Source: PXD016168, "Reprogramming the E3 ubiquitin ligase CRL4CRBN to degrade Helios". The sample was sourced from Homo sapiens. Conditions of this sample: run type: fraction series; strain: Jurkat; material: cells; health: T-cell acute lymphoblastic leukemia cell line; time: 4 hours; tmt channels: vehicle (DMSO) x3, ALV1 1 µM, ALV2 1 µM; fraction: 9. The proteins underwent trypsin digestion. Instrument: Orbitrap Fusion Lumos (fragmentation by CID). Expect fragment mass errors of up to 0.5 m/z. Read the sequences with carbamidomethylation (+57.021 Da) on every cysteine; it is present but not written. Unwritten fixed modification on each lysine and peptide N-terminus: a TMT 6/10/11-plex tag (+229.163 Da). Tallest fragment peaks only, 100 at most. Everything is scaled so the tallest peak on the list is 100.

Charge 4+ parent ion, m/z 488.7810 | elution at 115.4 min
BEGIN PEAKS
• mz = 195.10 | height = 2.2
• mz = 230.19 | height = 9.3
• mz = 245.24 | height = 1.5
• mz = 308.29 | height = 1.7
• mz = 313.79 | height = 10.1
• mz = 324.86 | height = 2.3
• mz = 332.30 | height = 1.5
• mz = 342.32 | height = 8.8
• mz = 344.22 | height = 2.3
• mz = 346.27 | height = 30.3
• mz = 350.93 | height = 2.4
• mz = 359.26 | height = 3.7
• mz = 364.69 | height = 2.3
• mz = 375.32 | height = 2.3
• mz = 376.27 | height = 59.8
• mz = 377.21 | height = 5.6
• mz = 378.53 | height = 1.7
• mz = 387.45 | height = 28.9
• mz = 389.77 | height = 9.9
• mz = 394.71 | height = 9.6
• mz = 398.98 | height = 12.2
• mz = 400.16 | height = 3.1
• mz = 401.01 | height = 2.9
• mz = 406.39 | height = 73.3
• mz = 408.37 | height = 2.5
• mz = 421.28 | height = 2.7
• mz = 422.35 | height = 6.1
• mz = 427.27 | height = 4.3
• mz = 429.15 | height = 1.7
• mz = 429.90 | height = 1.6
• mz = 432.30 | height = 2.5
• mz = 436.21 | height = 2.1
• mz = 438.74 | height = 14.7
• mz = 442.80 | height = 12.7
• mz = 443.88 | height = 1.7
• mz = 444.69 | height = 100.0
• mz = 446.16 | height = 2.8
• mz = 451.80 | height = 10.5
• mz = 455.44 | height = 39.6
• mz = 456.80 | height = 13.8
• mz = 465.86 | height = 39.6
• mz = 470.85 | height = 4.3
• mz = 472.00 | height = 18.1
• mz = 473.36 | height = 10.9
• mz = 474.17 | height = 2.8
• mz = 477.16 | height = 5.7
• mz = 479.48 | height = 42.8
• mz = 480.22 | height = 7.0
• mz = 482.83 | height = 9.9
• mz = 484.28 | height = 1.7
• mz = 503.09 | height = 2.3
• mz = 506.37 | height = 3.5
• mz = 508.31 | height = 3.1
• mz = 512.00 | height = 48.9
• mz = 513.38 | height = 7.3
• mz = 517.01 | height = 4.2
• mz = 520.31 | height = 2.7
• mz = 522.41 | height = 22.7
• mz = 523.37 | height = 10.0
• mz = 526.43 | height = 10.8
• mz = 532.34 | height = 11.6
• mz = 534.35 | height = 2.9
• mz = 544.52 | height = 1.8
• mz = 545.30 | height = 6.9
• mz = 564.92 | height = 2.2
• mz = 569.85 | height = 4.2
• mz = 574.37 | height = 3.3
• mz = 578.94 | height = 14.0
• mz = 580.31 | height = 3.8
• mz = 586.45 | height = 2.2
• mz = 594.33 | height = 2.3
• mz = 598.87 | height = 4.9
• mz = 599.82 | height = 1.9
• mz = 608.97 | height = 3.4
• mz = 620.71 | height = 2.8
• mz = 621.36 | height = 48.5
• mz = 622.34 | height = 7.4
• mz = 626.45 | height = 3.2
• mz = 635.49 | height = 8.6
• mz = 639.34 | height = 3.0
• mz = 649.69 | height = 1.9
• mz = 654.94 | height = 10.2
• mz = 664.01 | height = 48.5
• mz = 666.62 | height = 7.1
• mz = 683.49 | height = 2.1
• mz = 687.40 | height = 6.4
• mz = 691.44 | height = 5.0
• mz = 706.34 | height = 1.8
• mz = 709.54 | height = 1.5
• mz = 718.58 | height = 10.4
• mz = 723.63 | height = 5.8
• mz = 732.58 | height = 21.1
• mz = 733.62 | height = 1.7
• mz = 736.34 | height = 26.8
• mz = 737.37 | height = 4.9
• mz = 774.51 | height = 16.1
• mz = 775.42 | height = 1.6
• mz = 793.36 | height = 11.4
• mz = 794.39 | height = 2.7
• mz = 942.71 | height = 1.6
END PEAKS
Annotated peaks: 376.27 (y1), 626.45 (y3), 313.79 (y3++), 683.49 (y4), 342.32 (y4++), 398.98 (y5++), 455.44 (y6++), 512.00 (y7++), 387.45 (y8+++), 608.97 (y9++), 406.39 (y9+++), 444.69 (y10+++), 532.34 (y12+++), 506.37 (b2), 621.36 (b3), 736.34 (b4), 793.36 (b5), 465.86 (b6++), 522.41 (b7++), 578.94 (b8++), 635.49 (b9++), 664.01 (b10++), 732.58 (b11++), 456.80 (b6-H2O++), 654.94 (b10-H2O++), 377.21 (y1 isotope), 622.34 (b3 isotope), 737.37 (b4 isotope), 794.39 (b5 isotope)
Interpretation: EFDN(+0.98)GHLLLGHLK
Probability: 0.98
Mods: deamidation on N4
Formula: C84[13C]8H144N20[15N]2O24
Bond coverage: 12 of 12
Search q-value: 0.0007
Species: Homo sapiens
Precursor neutral mass: 1951.095 Da
Order not shown by the fragments: none